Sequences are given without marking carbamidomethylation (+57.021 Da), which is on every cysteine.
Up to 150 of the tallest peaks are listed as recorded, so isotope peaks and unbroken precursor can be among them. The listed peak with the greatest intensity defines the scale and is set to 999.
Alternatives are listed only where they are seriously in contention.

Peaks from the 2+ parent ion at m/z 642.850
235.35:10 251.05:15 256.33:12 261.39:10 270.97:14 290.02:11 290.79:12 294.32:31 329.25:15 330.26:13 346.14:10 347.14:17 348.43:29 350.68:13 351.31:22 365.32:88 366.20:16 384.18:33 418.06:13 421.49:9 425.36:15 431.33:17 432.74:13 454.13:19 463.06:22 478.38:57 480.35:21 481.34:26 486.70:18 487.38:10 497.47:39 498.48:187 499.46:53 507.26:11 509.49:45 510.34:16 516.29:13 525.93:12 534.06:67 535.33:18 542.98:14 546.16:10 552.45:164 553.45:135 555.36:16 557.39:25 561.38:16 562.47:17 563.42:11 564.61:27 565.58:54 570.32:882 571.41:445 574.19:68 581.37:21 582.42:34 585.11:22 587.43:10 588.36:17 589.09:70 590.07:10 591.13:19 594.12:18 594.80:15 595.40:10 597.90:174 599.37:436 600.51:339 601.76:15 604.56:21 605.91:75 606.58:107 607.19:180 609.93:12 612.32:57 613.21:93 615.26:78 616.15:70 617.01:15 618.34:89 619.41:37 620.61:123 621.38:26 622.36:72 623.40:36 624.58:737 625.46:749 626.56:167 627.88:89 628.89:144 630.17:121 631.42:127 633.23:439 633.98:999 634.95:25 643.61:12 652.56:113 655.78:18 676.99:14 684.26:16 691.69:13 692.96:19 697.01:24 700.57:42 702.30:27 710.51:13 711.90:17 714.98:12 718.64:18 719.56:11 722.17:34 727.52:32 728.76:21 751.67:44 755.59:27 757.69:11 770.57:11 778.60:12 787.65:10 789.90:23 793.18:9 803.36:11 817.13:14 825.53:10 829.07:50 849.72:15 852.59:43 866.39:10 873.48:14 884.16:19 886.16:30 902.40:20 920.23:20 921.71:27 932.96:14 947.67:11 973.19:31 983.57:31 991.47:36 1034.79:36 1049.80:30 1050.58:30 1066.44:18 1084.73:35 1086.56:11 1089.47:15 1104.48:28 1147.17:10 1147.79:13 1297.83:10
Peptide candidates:
1. AETMTVSSLAIR(+6.02) | very strong
Modifications: a heavy SILAC label on R12
Molecular formula: C47[13C]6H95N15O19S
Matched intensity: 23%
Backbone bonds with an ion: 11 of 11
From protein: Band 4.1-like protein 1 (Epb41l1, Q9Z2H5)
Protein positions: 696-707
Organism: Mus musculus
Residues the ladder does not order: none
Identified fragments: 294.32 y2 | 365.32 y3 | 366.20 y3 iso1 | 478.38 y4 | 565.58 y5 | 607.19 y11^2 | 615.26 b6-H2O | 633.23 b6 | 633.98 parent-H2O^2 | 652.56 y6 | 702.30 b7-H2O | 751.67 y7 | 852.59 y8 | 902.40 b9-H2O | 983.57 y9 | 991.47 b10 | 1084.73 y10 | 1104.48 b11

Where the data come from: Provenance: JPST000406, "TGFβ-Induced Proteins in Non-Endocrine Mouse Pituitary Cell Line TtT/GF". The biological source of the sample is Mus musculus. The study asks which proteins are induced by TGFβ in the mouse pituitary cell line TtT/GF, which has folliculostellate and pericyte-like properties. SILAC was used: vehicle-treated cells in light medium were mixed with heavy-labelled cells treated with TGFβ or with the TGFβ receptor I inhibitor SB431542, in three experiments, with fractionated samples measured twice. Sample details: strain: TtT/GF; material: cultured cells; silac mix: vehicle (light) and SB431542 TGFβ receptor I inhibitor (heavy); fraction: fraction 12. Proteins were digested with trypsin. Spectra were acquired on LTQ Orbitrap. The fragment scans are low resolution (about ±0.5 m/z).